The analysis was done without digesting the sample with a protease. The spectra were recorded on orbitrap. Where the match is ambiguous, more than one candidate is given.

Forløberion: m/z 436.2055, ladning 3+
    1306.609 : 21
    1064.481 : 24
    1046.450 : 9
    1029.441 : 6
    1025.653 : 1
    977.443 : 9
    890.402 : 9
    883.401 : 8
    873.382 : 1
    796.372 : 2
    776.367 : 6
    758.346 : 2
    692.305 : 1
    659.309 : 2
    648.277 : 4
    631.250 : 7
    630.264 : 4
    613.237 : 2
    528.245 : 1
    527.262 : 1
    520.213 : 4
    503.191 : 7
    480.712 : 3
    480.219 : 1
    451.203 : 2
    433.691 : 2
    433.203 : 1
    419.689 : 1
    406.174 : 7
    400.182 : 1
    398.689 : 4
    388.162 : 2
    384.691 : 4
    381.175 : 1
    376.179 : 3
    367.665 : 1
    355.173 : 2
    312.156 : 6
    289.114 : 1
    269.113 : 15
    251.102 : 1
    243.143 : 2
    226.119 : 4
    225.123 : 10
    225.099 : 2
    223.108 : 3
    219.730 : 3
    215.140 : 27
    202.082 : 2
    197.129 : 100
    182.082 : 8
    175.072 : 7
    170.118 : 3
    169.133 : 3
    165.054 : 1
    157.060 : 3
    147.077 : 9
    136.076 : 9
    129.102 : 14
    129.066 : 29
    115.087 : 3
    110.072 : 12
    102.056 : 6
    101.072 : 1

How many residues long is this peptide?
The peptide is 11 residues long.

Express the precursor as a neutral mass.
From (m/z − 1.00728) × 3 we get 1305.595 Da.

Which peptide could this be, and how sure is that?
- EISSNKQNHSY	confident

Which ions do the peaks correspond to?
101.072 immonium Q; 102.056 a1; 110.072 immonium H; 136.076 immonium Y; 147.077 internal SS-CO; 157.060 internal SS-H2O; 175.072 internal SS; 182.082 y1; 202.082 internal SN; 215.140 a2; 225.099 internal HS; 225.123 b2-H2O; 251.102 y2-H2O; 269.113 y2; 289.114 internal SSN; 312.156 b3-H2O; 388.162 y3-H2O; 406.174 y3; 480.219 y8-H2O²⁺; 480.712 y8-NH3²⁺; 503.191 y4-NH3; 520.213 y4; 630.264 y5-H2O; 631.250 y5-NH3; 648.277 y5; 758.346 y6-H2O; 776.367 y6; 873.382 y7-NH3; 890.402 y7; 977.443 y8; 1046.450 y9-H2O; 1064.481 y9; 1306.609 precursor